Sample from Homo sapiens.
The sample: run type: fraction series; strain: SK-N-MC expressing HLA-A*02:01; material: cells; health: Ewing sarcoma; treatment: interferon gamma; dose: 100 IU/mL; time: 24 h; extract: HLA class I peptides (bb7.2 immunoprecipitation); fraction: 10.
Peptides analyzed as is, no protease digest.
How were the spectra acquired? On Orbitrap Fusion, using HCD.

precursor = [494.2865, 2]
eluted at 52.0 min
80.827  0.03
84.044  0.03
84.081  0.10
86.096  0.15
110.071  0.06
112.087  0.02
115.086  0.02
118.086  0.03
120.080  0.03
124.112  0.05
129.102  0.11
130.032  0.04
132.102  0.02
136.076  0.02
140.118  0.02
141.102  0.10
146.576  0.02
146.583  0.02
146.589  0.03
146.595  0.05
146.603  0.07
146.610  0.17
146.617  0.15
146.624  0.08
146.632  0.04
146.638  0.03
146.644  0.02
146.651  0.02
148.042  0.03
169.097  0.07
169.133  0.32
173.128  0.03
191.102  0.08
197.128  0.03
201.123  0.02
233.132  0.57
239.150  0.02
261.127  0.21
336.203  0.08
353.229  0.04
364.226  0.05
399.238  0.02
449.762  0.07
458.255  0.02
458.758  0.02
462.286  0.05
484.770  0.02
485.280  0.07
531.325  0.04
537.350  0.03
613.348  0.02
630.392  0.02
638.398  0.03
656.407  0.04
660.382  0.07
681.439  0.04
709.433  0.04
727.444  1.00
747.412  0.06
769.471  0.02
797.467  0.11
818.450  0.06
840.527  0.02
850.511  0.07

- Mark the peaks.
  - 191.102: y2 +TA
- 531.325: y5 +RLA
- 630.392: y6 +V
- 727.444: y7 +P
- 364.226: y7++
- 840.527: y8 +L
- 261.127: b2 +M[Oxidation]L
- 613.348: b5 +PVR
- 797.467: b7 +LA
- 399.238: b7++
- 449.762: b8++ +T
- 709.433: y7-H2O
- 197.128: b2-CH4SO
- 233.132: a2
- 769.471: a7
- 462.286: parent-CH4SO++
- 485.280: parent-H2O++
- 353.229: int PVR
- 537.350: int PVRLA
- 638.398: int PVRLAT
- 86.096: imm L/I
- 112.087: imm R-NH3

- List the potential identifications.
  M[Oxidation]LPVRLATA
P(correct): 99%
Other possibilities: none